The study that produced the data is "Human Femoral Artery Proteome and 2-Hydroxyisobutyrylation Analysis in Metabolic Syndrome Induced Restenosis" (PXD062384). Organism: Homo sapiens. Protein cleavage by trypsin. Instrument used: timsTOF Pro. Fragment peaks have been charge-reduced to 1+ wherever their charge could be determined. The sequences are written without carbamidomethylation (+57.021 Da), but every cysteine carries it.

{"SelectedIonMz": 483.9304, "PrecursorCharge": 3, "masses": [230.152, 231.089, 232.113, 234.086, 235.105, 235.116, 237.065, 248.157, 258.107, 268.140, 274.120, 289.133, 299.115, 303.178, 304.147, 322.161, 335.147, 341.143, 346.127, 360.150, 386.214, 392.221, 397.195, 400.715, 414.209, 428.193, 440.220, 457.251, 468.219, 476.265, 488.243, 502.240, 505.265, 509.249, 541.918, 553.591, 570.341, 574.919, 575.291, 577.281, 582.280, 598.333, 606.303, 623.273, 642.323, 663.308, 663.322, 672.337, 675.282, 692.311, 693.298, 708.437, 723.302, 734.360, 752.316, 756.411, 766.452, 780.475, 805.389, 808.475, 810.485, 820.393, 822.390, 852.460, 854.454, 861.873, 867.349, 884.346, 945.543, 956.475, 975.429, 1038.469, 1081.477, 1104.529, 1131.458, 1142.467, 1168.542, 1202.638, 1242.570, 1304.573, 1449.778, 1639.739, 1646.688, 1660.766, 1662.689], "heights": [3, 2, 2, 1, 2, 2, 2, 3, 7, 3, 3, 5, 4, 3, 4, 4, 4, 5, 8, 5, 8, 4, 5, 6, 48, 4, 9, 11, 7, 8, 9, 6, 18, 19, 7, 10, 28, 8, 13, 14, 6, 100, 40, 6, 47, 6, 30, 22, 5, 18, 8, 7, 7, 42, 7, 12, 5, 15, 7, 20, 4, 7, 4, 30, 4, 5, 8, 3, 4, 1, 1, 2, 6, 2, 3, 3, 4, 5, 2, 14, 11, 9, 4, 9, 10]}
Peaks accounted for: {"y2": 248.157, "y4": 505.265, "y5": 642.323, "y7": 852.460, "b3": 414.209, "b5": 598.333, "b7": 808.475, "b8": 945.543, "b10": 1202.638, "y2-H2O": 230.152, "y4-NH3": 488.243, "b2-NH3": 268.140, "b4-NH3": 468.219, "a3": 386.214, "a5": 570.341, "a7": 780.475, "p": 1449.778, "PLHQ internal": 476.265}
Assignment: RQEALPLHQETK - good, 90%
Formula: C62H104N20O20 | Monoisotopic mass: 1448.7736 Da | Intensity explained: 42% | Bond coverage: 5 of 11 | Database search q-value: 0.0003 | Protein match: Kinectin (KTN1, Q86UP2) | Neutral mass: 1448.769 Da | Order not shown by the fragments: R1-E3, A4-L5, P6-L7, Q9-E10, T11-K12